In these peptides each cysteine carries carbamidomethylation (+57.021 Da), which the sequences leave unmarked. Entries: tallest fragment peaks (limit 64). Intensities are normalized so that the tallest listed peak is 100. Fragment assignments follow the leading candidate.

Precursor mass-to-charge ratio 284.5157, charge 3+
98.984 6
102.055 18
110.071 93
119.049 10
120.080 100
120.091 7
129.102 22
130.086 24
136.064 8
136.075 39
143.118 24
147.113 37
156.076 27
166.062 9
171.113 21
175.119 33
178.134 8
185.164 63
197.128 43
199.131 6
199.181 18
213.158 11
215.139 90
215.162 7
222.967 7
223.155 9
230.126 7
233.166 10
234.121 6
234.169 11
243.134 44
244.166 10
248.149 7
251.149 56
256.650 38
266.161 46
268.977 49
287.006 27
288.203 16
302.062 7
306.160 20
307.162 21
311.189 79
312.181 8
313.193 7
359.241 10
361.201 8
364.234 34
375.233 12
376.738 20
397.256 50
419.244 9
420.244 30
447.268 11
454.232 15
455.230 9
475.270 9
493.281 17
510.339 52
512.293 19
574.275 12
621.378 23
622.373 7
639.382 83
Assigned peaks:
* 147.11 = y1
* 397.26 = y3
* 199.13 = y3(2+)
* 510.34 = y4
* 639.38 = y5
* 376.74 = y6(2+)
* 213.16 = b2
* 129.10 = y1-H2O
* 130.09 = y1-NH3
* 266.16 = y2-H2O
* 311.19 = y5-H2O(2+)
* 185.16 = a2
* 364.23 = ILH internal
* 102.06 = immonium E
* 110.07 = immonium H
Candidates:
- VIEILHK: confident
Modifications: none | Error: -2.8 ppm | Explained intensity: 39% | Bond coverage: 5 of 6 | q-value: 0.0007 | Precursor neutral mass: 850.525 Da | Order not fixed by the main ion series: L5-H6

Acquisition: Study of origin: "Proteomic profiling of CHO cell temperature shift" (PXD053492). The sample under study is from Cricetulus griseus. Experimental condition: strain: CHO-K1 (monoclonal antibody producing); material: cells; medium: SFM-II; treatment: 37 °C (no shift). The sample was digested using trypsin. Acquisition details: instrument Orbitrap Eclipse, fragmentation HCD.